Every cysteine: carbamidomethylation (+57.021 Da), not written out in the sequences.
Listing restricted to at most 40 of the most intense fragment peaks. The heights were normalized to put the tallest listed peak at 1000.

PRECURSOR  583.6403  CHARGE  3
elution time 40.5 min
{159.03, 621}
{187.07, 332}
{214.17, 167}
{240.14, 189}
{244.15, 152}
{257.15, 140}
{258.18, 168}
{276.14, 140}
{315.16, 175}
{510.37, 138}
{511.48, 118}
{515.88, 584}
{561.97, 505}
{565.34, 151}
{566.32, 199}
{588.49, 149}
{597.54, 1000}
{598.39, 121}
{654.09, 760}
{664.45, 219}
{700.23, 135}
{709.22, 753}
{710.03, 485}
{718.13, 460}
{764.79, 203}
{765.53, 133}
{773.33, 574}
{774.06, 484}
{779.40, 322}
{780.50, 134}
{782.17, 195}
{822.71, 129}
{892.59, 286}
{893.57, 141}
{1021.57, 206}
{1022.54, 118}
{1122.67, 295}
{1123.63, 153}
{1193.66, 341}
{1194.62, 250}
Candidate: DAQQIATEIDKFIEK (0.99)
Modified residues: none; Theoretical neutral mass: 1747.8992 Da; Mass error: -0.1 ppm; Matched intensity: 59%; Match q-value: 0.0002; Measured neutral mass: 1747.899 Da
Ion assignments: a2 (159.03), b2 (187.07), y2-H2O (258.18), y2 (276.14), b3 (315.16), y9++ (561.97), y10-H2O++ (588.49), y10++ (597.54), y11++ (654.09), y5 (664.45), y12++ (718.13), y6 (779.40), y6 M+1 (780.50), y13++ (782.17), y7 (892.59), y7 M+1 (893.57), y8 (1021.57), y8 M+1 (1022.54), y9 (1122.67), y9 M+1 (1123.63), y10 (1193.66), y10 M+1 (1194.62)

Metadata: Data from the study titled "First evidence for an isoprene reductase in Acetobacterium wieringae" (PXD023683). Proteins were proteolysed with trypsin. Instrument: Orbitrap Fusion Lumos; fragmentation: HCD. Fragment masses are of low resolution, good to about 0.5 m/z.